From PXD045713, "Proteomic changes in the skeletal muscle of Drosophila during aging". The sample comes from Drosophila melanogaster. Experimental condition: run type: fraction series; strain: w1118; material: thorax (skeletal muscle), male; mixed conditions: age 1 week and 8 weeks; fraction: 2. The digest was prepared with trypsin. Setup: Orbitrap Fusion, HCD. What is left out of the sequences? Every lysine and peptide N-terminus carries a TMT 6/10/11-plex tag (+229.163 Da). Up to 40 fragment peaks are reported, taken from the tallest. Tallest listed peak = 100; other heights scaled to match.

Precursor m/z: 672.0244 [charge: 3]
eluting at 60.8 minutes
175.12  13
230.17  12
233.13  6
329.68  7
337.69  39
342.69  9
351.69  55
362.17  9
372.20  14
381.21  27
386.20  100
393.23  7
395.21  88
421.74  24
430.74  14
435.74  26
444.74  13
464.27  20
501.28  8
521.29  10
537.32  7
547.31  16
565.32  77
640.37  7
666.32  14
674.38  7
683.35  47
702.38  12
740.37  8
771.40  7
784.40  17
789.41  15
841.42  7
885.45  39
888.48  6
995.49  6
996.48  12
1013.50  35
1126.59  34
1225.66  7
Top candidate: YATHSVLQTTPYTFR, high, 99%
Modified residues: only the fixed ones
Molecular formula: C90[13C]4H141N22[15N]O26
Share of listed intensity explained: 82%
Bonds covered: 11 of 14
Order not shown by the fragments: P11-F14
Peak assignments:
386.20  b5-H2O 2+
395.21  b5 2+
565.32  b3
351.69  b4 2+
683.35  y5
885.45  y7
1013.50  y8
1126.59  y9
435.74  b6-H2O 2+
464.27  b2
784.40  y6
547.31  b3-H2O
789.41  b5
666.32  y5-NH3
444.74  b6 2+
175.12  y1
230.17  tag ion
702.38  b4
996.48  y8-NH3
342.69  b4-H2O 2+
362.17  internal-TPY
501.28  b7 2+
771.40  b5-H2O
393.23  b1
537.32  a3
674.38  a4
1225.66  y10
995.49  y8-H2O
888.48  b6